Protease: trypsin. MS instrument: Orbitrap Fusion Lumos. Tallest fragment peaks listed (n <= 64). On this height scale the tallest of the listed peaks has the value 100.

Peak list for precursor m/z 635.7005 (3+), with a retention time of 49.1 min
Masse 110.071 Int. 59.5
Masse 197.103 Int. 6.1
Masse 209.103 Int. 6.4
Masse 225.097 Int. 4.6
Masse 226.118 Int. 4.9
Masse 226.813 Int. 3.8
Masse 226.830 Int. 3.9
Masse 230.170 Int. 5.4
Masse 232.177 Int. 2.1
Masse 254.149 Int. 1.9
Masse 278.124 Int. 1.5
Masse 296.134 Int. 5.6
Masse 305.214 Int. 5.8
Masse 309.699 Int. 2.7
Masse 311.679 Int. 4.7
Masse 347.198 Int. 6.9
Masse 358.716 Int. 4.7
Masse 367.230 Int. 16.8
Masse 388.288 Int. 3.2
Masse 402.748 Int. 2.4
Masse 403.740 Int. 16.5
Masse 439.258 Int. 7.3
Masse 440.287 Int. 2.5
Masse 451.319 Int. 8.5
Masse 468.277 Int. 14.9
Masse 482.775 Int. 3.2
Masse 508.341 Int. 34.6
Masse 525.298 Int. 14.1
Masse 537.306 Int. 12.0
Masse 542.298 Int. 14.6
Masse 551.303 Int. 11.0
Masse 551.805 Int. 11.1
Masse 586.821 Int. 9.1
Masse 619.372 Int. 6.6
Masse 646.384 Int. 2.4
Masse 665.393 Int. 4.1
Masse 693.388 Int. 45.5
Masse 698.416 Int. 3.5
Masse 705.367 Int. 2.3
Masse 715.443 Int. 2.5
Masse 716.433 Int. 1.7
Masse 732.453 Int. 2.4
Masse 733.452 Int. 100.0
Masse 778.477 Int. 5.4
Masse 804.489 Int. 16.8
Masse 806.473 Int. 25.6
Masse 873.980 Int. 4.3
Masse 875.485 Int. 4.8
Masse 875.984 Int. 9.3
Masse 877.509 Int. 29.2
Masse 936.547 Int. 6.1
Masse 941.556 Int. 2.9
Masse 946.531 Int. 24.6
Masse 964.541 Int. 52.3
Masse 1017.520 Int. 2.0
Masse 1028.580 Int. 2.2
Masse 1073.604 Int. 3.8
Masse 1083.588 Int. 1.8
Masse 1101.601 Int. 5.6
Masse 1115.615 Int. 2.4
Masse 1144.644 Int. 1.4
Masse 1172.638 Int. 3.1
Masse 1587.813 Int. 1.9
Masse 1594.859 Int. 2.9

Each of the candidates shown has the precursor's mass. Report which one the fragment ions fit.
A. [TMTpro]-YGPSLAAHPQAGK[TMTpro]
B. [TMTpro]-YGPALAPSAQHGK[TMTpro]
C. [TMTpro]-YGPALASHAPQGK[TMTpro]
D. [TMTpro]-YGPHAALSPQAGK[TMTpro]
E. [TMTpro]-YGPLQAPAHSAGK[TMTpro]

Best fit: C

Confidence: secure, 99%
Peak identities:
733.452	y4+
110.071	imm H
964.541	b7+
693.388	b4+
508.341	y2+
877.509	b6+
806.473	b5+
946.531	b7-H2O+
367.230	y4++
804.489	y5+
468.277	b1+
542.298	b8-H2O++
525.298	b2+
551.805	b8++ isotope
551.303	b8++
586.821	b9++
451.319	y1+
619.372	y3-NH3+
209.103	int. HA
936.547	a7+
197.103	int. SH-CO
305.214	intact tag
1101.601	b8+
296.134	int. ASH
778.477	a5+
226.118	int. PQ
358.716	y4-NH3++
225.097	int. SH
665.393	a4+
1073.604	a8+
1172.638	b9+
941.556	y6+
715.443	y4-H2O+
440.287	a1+
402.748	y5++
1028.580	y7+
1083.588	b8-H2O+
278.124	int. ASH-H2O
1144.644	a9+